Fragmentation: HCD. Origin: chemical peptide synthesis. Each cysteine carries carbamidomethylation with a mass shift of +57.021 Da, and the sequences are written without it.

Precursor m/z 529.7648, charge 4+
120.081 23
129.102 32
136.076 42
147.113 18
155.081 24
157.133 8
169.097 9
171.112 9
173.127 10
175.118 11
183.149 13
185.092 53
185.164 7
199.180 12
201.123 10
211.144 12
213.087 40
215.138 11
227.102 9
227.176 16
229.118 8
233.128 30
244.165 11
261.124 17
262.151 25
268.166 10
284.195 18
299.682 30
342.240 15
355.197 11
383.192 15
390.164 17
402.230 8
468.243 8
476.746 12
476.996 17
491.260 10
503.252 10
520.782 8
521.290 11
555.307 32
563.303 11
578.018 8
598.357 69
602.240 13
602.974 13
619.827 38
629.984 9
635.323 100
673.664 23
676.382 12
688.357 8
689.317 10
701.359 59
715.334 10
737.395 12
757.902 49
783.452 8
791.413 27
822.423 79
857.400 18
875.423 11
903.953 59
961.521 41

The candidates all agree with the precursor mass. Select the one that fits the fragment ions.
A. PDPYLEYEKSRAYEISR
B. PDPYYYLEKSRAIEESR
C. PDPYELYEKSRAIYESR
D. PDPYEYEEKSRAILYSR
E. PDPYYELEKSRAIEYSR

Answer: C
b and y ions matched: 13 for A, 8 for B, 15 for C, 11 for D and 12 for E.

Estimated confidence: firm
Peak assignments:
- 635.323: y15 3+
- 822.423: y13 2+
- 701.359: y11 2+
- 903.953: y14 2+
- 185.092: a2
- 757.902: y12 2+
- 136.076: imm. Y
- 213.087: b2
- 619.827: y10 2+
- 555.307: y9 2+
- 233.128: internal PY-CO
- 262.151: y2
- 673.664: y16 3+
- 261.124: internal PY
- 390.164: internal PYE
- 476.996: y15 4+ M+1
- 602.974: y14 3+
- 602.240: b5
- 476.746: y15 4+
- 175.118: y1
- 503.252: internal PYEL
- 491.260: y8 2+
- 715.334: b6